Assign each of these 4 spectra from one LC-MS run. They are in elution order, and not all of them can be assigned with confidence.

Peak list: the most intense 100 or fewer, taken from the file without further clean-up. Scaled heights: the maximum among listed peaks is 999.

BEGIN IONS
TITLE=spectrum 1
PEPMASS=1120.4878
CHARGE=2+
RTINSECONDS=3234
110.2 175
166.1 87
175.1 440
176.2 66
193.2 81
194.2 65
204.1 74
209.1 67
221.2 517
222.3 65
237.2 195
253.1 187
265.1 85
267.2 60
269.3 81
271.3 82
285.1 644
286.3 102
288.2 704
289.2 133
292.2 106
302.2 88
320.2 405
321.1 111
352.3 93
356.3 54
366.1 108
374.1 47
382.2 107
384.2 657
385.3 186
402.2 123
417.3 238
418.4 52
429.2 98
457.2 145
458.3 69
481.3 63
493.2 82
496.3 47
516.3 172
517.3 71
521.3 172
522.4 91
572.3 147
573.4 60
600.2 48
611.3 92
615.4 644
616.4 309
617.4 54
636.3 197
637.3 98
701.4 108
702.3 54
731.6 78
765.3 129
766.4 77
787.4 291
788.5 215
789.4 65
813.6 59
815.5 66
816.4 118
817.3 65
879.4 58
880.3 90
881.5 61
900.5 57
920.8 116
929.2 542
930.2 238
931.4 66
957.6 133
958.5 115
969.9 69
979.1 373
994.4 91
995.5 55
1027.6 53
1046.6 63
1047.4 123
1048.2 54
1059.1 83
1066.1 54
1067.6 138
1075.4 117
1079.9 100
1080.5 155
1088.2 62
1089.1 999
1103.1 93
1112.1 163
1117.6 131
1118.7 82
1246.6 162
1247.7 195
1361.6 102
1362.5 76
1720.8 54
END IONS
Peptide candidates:
#1 M[Oxidation]HVHDENN[Deamidated]EC[Carbamidomethyl]GIGDVVEIR (prob. 90%)
#2 M[Oxidation]HVHDEN[Deamidated]NEC[Carbamidomethyl]GIGDVVEIR (prob. 5%)
Elemental formula: C90H142N28O35S2
Precursor error: -1.0 ppm
Share of listed intensity explained: 46%
Peak annotations under the best match: Imm-H 110.2 | y1 175.1 | b2-H2O 267.2 | y2-NH3 271.3 | b2 285.1 | y2 288.2 | a3 356.3 | b3-H2O 366.1 | b3 384.2 | b3 isotope 385.3 | y3 417.3 | y3 isotope 418.4 | a4 493.2 | y4 516.3 | y4 isotope 517.3 | b4 521.3 | y5 615.4 | y5 isotope 616.4 | b5 636.3 | b5 isotope 637.3 | b6 765.3 | b6 isotope 766.4 | y7 787.4 | b7 879.4 | y8 900.5 | y16^2 929.2 | y9 957.6 | b8 994.4 | b8 isotope 995.5 | y10 1117.6 | y10 isotope 1118.7 | y11 1246.6 | y12 1361.6 | y12 isotope 1362.5

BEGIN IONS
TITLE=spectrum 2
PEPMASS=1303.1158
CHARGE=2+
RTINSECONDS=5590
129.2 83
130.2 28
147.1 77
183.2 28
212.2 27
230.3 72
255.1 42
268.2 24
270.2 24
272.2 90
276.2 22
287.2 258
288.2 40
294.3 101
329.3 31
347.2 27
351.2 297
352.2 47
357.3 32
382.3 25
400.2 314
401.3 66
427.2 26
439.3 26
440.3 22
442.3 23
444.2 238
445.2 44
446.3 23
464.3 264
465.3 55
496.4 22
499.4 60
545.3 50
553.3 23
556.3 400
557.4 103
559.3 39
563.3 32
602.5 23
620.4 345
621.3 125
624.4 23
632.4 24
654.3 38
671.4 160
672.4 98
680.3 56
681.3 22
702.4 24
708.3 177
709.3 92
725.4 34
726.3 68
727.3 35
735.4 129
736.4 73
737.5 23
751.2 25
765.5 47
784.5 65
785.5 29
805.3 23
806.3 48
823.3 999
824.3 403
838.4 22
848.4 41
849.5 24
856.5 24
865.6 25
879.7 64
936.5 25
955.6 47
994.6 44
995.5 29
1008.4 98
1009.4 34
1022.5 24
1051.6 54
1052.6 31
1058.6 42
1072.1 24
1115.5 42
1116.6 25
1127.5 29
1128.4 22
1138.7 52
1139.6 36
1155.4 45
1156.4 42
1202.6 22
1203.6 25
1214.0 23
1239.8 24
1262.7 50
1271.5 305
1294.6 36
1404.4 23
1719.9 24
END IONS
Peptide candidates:
#1 DRGDTYN[Deamidated]GQFFTSGPLIDGVLGM[Oxidation]K (prob. 99%)
Elemental formula: C114H173N29O39S
Precursor error: +0.2 ppm
Share of listed intensity explained: 55%
Peak annotations: y1-H2O 129.2 | y1 147.1 | b2-NH3 255.1 | b2 272.2 | y2-H2O 276.2 | y2 294.3 | b3 329.3 | y3 351.2 | y3 isotope 352.2 | b4-NH3 427.2 | b4 444.2 | b4 isotope 445.2 | y4 464.3 | y4 isotope 465.3 | y5 563.3 | y6 620.4 | y6 isotope 621.3 | a6 680.3 | b6 708.3 | b6 isotope 709.3 | y7 735.4 | y7 isotope 736.4 | b7-H2O 805.3 | b7-NH3 806.3 | b7 823.3 | b7 isotope 824.3 | y8 848.4 | y8 isotope 849.5 | b9 1008.4 | b9 isotope 1009.4 | y10 1058.6 | y11 1115.5 | y11 isotope 1116.6 | a10 1127.5 | b10 1155.4 | b10 isotope 1156.4 | y12 1202.6

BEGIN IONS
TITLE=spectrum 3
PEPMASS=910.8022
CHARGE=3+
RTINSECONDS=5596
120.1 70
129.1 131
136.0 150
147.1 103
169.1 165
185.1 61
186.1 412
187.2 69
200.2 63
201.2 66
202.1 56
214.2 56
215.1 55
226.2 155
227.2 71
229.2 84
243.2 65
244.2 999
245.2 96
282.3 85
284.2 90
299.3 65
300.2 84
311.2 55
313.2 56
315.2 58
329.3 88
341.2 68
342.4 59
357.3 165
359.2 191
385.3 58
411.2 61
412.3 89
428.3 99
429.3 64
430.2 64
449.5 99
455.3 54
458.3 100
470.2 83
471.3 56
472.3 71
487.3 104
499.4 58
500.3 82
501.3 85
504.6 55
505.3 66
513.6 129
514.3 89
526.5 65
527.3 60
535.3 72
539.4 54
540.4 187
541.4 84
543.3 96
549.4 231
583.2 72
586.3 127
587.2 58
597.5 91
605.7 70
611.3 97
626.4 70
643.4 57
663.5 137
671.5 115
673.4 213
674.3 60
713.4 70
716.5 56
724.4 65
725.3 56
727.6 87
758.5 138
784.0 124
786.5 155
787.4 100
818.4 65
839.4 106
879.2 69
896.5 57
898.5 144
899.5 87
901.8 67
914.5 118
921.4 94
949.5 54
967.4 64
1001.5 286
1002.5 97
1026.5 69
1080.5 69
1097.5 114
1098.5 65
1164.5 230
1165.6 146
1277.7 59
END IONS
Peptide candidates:
#1 STLK[Carbamidomethyl]PEGQQALDQLYSQLSNLDPK (prob. 60%)
#2 STLKPE[Carbamidomethyl]GQQALDQLYSQLSNLDPK (prob. 10%)
Peak annotations under the best match: y1-H2O 129.1 | Imm-Y 136.0 | y1 147.1 | y2-H2O 226.2 | y2 244.2 | b3-H2O 284.2 | y3-H2O 341.2 | b6^2 357.3 | y3 359.2 | y4-NH3 455.3 | b4-NH3 470.2 | y4 472.3 | b4 487.3 | y9^2 501.3 | b9^2 514.3 | b10^2 549.4 | y5 586.3 | y5 isotope 587.2 | b12^2 663.5 | y6 673.4 | y6 isotope 674.3 | b6 713.4 | b13^2 727.6 | b14^2 784.0 | y7 786.5 | y7 isotope 787.4 | y8-H2O 896.5 | b8 898.5 | b8 isotope 899.5 | y8 914.5 | y9 1001.5 | y9 isotope 1002.5 | b9 1026.5 | b10-NH3 1080.5 | b10 1097.5 | b10 isotope 1098.5 | y10 1164.5 | y10 isotope 1165.6 | y11 1277.7

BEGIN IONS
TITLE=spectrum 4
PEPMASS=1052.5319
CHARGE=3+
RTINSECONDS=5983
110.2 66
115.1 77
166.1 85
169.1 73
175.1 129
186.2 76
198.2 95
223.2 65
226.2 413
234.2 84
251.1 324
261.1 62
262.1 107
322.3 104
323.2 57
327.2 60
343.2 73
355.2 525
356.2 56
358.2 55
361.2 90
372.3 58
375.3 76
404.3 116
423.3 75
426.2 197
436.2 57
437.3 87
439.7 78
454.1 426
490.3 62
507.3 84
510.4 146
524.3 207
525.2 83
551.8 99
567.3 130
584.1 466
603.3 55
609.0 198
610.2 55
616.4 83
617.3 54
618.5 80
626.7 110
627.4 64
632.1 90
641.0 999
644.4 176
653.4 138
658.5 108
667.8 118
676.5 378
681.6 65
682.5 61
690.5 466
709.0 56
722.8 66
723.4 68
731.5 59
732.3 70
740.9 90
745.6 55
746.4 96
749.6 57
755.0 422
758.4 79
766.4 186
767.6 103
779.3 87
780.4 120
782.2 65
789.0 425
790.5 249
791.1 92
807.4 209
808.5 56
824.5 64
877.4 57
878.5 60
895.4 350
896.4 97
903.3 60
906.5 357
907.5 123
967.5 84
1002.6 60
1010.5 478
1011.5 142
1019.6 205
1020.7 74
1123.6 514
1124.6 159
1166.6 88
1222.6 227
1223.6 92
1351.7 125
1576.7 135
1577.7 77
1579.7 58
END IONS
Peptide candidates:
#1 LHK[Carbamidomethyl]AHYVLM[Oxidation]NVEAPQEVIDELETTFR (prob. 80%)
#2 LHKAH[Carbamidomethyl]YVLM[Oxidation]NVEAPQEVIDELETTFR (prob. 10%)
Peak annotations under the best match: Imm-H 110.2 | y1 175.1 | a2 223.2 | b2 251.1 | y2 322.3 | y5^2 327.2 | b6^2 404.3 | y3 423.3 | b3 436.2 | b7^2 454.1 | b4-NH3 490.3 | b4 507.3 | b8^2 510.4 | y4 524.3 | y4 isotope 525.2 | b9^2 584.1 | a5 616.4 | b5-NH3 627.4 | b10^2 641.0 | b5 644.4 | y5 653.4 | y11^2 676.5 | b11^2 690.5 | b12^2 755.0 | y6 766.4 | y6 isotope 767.6 | y13^2 789.0 | b13^2 or b6-NH3 790.5 | b6 807.4 | b6 isotope 808.5 | y14^2 824.5 | y7-H2O 877.4 | y7 895.4 | y7 isotope 896.4 | b7 906.5 | b7 isotope 907.5 | b16^2 967.5 | b8-NH3 1002.6 | y8 1010.5 | y8 isotope 1011.5 | b8 1019.6 | b8 isotope 1020.7 | y9 1123.6 | y9 isotope 1124.6 | b9 1166.6 | y10 1222.6 | y10 isotope 1223.6 | y11 1351.7 | y13 1576.7 | y13 isotope 1577.7 | b13 1579.7

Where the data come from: Enzymatic digestion was performed using trypsin. MS/MS acquired on Orbitrap Fusion Lumos. MS2 resolution: low (0.5 m/z tolerance).